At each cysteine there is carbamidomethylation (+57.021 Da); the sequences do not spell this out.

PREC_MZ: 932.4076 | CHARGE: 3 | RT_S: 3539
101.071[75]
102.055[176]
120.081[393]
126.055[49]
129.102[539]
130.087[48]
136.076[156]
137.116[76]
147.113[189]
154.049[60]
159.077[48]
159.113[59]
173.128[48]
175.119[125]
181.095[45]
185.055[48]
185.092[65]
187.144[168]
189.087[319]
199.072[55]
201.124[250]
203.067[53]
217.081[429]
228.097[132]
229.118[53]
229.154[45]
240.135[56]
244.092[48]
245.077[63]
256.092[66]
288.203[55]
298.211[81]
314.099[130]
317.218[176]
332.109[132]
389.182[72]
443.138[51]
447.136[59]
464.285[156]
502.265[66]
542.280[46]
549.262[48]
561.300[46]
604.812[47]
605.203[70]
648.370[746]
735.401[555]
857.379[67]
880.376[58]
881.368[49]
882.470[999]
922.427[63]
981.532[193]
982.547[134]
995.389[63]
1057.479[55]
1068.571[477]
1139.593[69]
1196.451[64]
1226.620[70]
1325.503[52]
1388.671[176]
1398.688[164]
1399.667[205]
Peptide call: SEDDSAKFDSNEEDSASVFSPSFGLK
Probability: 0.99
Modifications: none; Theoretical neutral mass: 2794.2093 Da; Matched intensity: 72%; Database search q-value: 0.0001
Labelled peaks: 882.470 [y8], 648.370 [y6], 735.401 [y7], 129.102 [y1-H2O], 1068.571 [y10], 217.081 [b2], 120.081 [imm. F], 189.087 [a2], 981.532 [y9], 147.113 [y1], 317.218 [y3], 102.055 [imm. E], 464.285 [y4], 332.109 [b3], 314.099 [b3-H2O], 389.182 [int. PSFG], 1226.620 [y12], 605.203 [b6], 1139.593 [y11], 502.265 [int. PSFGL], 185.092 [int. SP], 1196.451 [b11], 995.389 [b9], 245.077 [int. ED], 447.136 [b4], 159.113 [y3++], 880.376 [b8], 199.072 [b2-H2O], 203.067 [int. DS], 1325.503 [b12], 130.087 [y1-NH3], 159.077 [int. SA], 185.055 [int. DS-H2O], 244.092 [int. NE], 604.812 [y12-H2O++], 561.300 [y11-H2O++]

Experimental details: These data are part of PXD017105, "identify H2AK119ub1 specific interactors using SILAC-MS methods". The sample material stems from Homo sapiens. Sample details: strain: HEK293T; material: nuclear extract pull-down; extract: mononucleosome pull-down, in-gel digest; bait: H2AK119ub1 mononucleosome and unmodified H2A mononucleosome mixed. The protease used was trypsin. Instrument: Q Exactive; fragmentation: HCD.